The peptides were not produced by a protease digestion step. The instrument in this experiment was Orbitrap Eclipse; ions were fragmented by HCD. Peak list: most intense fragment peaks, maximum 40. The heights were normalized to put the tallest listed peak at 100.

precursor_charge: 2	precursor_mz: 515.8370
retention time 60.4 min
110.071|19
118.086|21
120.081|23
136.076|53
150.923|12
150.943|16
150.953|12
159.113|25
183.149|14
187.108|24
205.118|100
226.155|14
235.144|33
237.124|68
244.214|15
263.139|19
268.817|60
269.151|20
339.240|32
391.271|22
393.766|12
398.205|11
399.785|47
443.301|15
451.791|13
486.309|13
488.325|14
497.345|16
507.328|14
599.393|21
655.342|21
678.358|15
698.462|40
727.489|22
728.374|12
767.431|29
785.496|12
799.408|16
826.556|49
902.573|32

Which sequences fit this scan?
KPIKFLVSV
Confidence: secure

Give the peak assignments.
205.118: y2+; 826.556: b7+; 698.462: int PIKFLV; 339.240: b3+; 902.573: y8+; 187.108: y2-H2O+; 120.081: Imm-F; 727.489: b6+; 118.086: y1+; 599.393: int PIKFL; 507.328: p-NH3++; 488.325: int KFLV; 226.155: b2+; 451.791: y8++; 486.309: int PIKF

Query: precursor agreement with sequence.
Since the calculated m/z is 515.8366, the error works out to +0.8 ppm.

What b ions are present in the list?
b2, b3, b6 and b7.